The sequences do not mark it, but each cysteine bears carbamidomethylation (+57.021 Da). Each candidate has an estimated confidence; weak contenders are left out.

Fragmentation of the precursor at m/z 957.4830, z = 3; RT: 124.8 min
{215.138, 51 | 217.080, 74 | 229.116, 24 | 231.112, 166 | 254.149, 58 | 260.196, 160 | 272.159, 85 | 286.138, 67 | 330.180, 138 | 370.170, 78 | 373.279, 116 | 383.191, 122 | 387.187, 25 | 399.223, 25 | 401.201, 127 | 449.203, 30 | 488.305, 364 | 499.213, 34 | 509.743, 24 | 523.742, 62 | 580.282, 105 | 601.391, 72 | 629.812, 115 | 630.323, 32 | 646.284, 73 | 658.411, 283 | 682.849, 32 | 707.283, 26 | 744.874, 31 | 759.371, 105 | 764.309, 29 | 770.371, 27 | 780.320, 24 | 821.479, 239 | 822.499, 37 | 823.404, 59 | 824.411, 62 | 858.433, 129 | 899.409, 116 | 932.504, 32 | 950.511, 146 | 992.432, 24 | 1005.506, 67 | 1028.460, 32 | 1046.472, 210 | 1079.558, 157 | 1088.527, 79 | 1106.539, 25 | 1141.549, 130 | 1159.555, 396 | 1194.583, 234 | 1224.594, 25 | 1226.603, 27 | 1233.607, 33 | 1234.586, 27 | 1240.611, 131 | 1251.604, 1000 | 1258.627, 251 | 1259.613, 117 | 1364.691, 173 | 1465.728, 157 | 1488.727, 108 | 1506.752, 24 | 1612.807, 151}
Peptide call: LASEPSGQEFLVFTLGDEEYGIDILK
Estimated probability: 99%
Chemical formula: C131H200N28O44
Monoisotopic mass: 2869.4273 Da
Bond coverage: 19 of 25
Peak labels:
| m/z | ion |
|---|---|
| 215.14 | int TL |
| 217.08 | int SE |
| 229.12 | int ID |
| 254.15 | b3-H2O |
| 260.20 | y2 |
| 272.16 | b3 |
| 286.14 | int LGD |
| 370.17 | int PSGQ |
| 373.28 | y3 |
| 383.19 | b4-H2O |
| 387.19 | int TLGD |
| 399.22 | int GIDI |
| 401.20 | b4 |
| 449.20 | int YGID |
| 488.31 | y4 |
| 499.21 | int PSGQE |
| 601.39 | y5 |
| 646.28 | int PSGQEF |
| 658.41 | y6 |
| 682.85 | y12^2 |
| 770.37 | b8 |
| 821.48 | y7 |
| 899.41 | b9 |
| 932.50 | y8-H2O |
| 950.51 | y8 |
| 1028.46 | b10-H2O |
| 1046.47 | b10 |
| 1079.56 | y9 |
| 1106.54 | y19-NH3^2 |
| 1141.55 | b11-H2O |
| 1159.56 | b11 |
| 1194.58 | y10 |
| 1226.60 | y22-H2O^2 |
| 1233.61 | y11-H2O |
| 1234.59 | y11-NH3 |
| 1240.61 | b12-H2O |
| 1251.60 | y11 |
| 1258.63 | b12 |
| 1364.69 | y12 |
| 1465.73 | y13 |
| 1488.73 | b14-H2O |
| 1506.75 | b14 |
| 1612.81 | y14 |

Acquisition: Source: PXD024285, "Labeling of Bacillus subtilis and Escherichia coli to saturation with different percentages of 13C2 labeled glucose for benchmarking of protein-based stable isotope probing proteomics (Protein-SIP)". The study covers Escherichia coli and Bacillus subtilis subsp. subtilis 6051-HGW. Sample conditions: strain: K12; material: cells; medium: M9 minimal medium with glucose; treatment: glucose-2-13C labeling; dose: 0% 13C2 glucose (natural abundance). Cleaved with trypsin. MS/MS on Q Exactive Plus, fragmentation by HCD.